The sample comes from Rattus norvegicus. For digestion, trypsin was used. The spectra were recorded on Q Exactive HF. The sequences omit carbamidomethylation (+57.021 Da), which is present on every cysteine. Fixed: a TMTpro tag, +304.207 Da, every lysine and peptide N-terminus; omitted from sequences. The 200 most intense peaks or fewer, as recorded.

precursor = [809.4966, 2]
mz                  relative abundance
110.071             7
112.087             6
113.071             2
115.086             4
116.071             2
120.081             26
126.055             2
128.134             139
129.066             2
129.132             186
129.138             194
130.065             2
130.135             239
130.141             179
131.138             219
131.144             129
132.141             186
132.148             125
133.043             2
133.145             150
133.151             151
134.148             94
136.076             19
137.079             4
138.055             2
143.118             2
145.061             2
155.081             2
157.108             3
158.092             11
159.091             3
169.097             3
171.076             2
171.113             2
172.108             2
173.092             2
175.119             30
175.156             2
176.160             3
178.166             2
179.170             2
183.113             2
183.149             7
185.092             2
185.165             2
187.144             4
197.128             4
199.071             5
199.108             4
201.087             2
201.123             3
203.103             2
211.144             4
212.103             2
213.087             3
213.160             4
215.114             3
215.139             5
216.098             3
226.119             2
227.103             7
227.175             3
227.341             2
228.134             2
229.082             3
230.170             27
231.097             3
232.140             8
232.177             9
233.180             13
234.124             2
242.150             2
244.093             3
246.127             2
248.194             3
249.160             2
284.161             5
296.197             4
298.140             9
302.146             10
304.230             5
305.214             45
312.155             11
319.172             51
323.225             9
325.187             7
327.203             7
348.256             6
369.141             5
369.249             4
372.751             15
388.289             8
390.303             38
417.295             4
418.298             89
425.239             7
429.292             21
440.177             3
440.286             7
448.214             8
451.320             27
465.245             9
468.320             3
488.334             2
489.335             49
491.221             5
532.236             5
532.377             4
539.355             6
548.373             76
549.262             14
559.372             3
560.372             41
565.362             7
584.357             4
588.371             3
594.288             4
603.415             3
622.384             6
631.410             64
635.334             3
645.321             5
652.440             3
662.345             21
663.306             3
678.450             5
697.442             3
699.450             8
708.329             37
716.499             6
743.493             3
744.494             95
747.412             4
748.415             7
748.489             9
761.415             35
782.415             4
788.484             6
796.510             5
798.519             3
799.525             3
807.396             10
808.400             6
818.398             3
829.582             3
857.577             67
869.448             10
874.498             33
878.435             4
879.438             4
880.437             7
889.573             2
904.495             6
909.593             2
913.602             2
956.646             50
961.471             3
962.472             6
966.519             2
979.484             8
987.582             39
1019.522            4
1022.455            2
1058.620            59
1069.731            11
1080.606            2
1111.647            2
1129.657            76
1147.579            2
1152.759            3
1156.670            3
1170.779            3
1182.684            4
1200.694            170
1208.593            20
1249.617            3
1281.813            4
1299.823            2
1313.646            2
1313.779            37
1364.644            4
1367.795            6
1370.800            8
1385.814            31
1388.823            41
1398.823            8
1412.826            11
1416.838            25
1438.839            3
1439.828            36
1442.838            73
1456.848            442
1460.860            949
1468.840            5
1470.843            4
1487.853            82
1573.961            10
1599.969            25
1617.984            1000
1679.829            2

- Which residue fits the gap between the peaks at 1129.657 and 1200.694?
  Difference 71.037, in line with alanine (A) (residue mass 71.037).

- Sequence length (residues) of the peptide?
  13 residues in total.

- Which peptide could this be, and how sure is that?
  1. LAAALIVLTESGR (99%)

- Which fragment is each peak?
  * 112.087 = R-NH3 immonium
* 128.134 = reporter
* 129.132 = reporter
* 129.138 = reporter
* 130.135 = reporter
* 130.141 = reporter
* 131.138 = reporter
* 131.144 = reporter
* 132.141 = reporter
* 132.148 = reporter
* 133.145 = reporter
* 133.151 = reporter
* 134.148 = reporter
* 157.108 = y1-H2O
* 158.092 = y1-NH3
* 175.119 = y1
* 215.114 = y2-NH3
* 232.140 = y2
* 302.146 = y3-NH3
* 305.214 = tag ion
* 319.172 = y3
* 327.203 = int(AAAL)
* 369.249 = int(AALI)
* 390.303 = a1
* 418.298 = b1
* 448.214 = y4
* 489.335 = b2
* 532.236 = y5-NH3
* 532.377 = a3
* 549.262 = y5
* 560.372 = b3
* 603.415 = a4
* 631.410 = b4
* 645.321 = y6-NH3
* 662.345 = y6
* 716.499 = a5
* 744.494 = b5
* 761.415 = y7
* 829.582 = a6
* 857.577 = b6
* 874.498 = y8
* 956.646 = b7
* 987.582 = y9
* 1058.620 = y10
* 1069.731 = b8
* 1111.647 = y11-H2O
* 1129.657 = y11
* 1152.759 = b9-H2O
* 1170.779 = b9
* 1182.684 = y12-H2O
* 1200.694 = y12
* 1281.813 = b10-H2O
* 1299.823 = b10
* 1617.984 = parent

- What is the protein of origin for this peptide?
  Pyruvate kinase PKM (Pkm, P11980), residues 424 to 436 (not unique: other genes encoding it, 1).